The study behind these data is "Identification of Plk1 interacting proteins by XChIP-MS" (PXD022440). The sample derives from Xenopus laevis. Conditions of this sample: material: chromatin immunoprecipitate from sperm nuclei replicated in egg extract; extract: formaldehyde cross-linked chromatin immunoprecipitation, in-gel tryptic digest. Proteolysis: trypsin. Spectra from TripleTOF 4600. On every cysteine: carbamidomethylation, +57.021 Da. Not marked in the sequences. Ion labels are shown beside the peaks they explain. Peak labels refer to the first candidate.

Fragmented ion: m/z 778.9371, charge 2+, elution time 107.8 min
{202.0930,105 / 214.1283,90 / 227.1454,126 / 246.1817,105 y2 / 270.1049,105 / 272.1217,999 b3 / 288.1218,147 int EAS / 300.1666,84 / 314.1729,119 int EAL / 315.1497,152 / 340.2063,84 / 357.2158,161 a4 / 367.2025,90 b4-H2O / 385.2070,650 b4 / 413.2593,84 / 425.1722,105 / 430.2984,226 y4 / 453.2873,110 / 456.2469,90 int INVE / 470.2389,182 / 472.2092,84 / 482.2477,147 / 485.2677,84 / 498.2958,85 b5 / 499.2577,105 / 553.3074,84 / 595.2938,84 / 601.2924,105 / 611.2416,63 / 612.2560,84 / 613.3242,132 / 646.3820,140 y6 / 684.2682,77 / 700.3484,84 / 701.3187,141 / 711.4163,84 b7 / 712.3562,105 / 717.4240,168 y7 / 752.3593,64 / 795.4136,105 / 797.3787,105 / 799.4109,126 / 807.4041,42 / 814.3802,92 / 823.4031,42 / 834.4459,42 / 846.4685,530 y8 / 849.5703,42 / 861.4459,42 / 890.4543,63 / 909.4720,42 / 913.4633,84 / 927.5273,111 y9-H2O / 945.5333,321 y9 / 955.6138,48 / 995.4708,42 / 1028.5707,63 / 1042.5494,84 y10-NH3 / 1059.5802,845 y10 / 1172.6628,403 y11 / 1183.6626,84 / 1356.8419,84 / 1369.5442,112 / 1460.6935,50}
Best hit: AEALINVEASEAIVK
Certainty: confident
Modified residues: none
Elemental formula: C68H117N17O24
Precursor error: +8.9 ppm
Intensity explained: 57%
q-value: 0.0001